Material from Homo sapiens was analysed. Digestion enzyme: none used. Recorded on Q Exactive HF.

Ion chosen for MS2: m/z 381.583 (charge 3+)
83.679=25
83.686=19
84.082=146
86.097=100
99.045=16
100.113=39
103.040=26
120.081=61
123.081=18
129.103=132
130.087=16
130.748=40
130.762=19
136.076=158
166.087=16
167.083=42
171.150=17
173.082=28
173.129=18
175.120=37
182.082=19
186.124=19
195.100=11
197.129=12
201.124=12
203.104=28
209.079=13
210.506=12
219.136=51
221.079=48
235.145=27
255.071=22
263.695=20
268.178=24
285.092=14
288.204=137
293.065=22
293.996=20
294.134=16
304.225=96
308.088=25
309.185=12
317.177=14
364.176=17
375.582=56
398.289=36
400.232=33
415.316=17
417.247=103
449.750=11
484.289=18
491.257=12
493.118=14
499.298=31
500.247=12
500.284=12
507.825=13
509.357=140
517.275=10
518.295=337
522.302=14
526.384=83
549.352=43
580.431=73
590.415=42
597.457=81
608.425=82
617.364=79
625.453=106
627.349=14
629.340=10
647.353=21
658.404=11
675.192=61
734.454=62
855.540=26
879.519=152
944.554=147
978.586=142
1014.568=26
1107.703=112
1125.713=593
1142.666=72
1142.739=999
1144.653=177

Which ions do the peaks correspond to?
175.120 (y1 +R) | 288.204 (y2 +L) | 417.247 (y3 +E) | 518.295 (y4 +T) | 617.364 (y5 +V) | 309.185 (y5 2+) | 507.825 (y8 2+ +RLK) | 398.289 (b3 +KRL) | 526.384 (b4 +K) | 263.695 (b4 2+) | 625.453 (b5 +V) | 855.540 (b7 +TE) | 500.284 (y4-H2O) | 268.178 (b2-NH3) | 509.357 (b4-NH3) | 608.425 (b5-NH3) | 304.225 (b5-H2O 2+) | 597.457 (a5) | 375.582 (precursor-H2O 3+) | 1142.739 (precursor) | 84.082 (immonium K-NH3) | 86.097 (immonium L/I)

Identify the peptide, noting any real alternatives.
KRLKVTELR
Posterior probability: 99%